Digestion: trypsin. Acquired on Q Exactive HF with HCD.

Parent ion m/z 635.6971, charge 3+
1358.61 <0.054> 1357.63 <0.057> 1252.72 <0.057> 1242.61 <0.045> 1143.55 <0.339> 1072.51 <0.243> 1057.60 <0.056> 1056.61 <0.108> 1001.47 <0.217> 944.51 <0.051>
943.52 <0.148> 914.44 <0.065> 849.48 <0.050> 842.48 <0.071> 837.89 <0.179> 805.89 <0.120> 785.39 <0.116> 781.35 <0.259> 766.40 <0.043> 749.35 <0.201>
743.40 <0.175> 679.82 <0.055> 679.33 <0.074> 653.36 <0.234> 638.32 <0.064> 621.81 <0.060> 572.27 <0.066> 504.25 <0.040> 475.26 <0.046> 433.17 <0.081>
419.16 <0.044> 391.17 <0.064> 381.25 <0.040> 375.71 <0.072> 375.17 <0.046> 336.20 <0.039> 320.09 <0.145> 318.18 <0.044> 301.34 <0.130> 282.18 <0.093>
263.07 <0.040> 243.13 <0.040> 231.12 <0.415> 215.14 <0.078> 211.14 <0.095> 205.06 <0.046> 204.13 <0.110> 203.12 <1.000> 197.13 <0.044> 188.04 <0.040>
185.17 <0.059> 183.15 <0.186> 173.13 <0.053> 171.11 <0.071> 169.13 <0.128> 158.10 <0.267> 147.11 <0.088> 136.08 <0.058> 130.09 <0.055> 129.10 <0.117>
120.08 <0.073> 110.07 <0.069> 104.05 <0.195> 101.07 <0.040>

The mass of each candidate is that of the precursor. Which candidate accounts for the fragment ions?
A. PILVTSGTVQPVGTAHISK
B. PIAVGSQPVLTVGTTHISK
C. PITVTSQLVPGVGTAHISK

Candidate B.

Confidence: 0.99
Ions assigned:
mz,ion
147.11,y1
743.40,y7
842.48,y8
943.52,y9
1056.61,y10
1252.72,y12
211.14,b2
282.18,b3
381.25,b4
653.36,b7
849.48,b9
129.10,y1-H2O
130.09,y1-NH3
183.15,a2
101.07,immonium Q
110.07,immonium H